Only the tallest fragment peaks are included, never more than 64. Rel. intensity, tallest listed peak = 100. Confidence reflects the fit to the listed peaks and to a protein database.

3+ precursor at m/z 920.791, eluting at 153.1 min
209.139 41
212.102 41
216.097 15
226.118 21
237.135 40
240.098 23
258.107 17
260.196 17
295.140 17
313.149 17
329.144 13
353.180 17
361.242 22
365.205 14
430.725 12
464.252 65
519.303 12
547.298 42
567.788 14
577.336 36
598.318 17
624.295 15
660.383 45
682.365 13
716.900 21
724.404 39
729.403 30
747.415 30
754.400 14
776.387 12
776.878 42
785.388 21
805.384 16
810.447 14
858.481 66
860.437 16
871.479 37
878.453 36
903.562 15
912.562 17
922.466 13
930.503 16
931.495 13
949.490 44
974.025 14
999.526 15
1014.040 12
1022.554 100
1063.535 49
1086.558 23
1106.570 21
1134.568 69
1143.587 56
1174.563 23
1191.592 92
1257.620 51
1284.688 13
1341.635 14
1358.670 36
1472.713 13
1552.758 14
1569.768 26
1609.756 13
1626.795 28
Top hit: HVGPGVLSMANAGPNTNGSQFFICTIK (secure, 99%)
Theoretical neutral mass: 2759.3523 Da; Bond coverage: 21 of 26; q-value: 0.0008; Neutral mass: 2759.351 Da; Residues the ladder does not order: H1-V2, G3-V6, I26-K27
Fragment matches: 260.196 (y2) | 361.242 (y3) | 464.252 (y4) | 577.336 (y5) | 724.404 (y6) | 871.479 (y7) | 999.526 (y8) | 1086.558 (y9) | 1143.587 (y10) | 1257.620 (y11) | 1358.670 (y12) | 1472.713 (y13) | 1569.768 (y14) | 785.388 (y14++) | 1626.795 (y15) | 237.135 (b2) | 547.298 (b6) | 660.383 (b7) | 747.415 (b8) | 878.453 (b9) | 949.490 (b10) | 1063.535 (b11) | 1134.568 (b12) | 567.788 (b12++) | 1191.592 (b13) | 1341.635 (y12-NH3) | 1552.758 (y14-NH3) | 776.387 (y14-H2O++) | 776.878 (y14-NH3++) | 1609.756 (y15-NH3) | 805.384 (y15-NH3++) | 729.403 (b8-H2O) | 365.205 (b8-H2O++) | 860.437 (b9-H2O) | 430.725 (b9-H2O++) | 1174.563 (b13-NH3) | 209.139 (a2) | 519.303 (a6) | 1106.570 (a12) | 212.102 (internal-PN) | 216.097 (internal-NT) | 226.118 (internal-AGP) | 295.140 (internal-PNT-H2O) | 313.149 (internal-PNT)

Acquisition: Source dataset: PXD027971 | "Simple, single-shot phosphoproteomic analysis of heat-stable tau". Species listed for the study: Macaca mulatta and Rattus norvegicus. Sample details: material: dorsolateral prefrontal cortex; time: 15.5 years of age; age group: young; extract: heat-stable fraction, total lysate (unenriched). Digestion enzyme: trypsin. Data acquired on Q Exactive.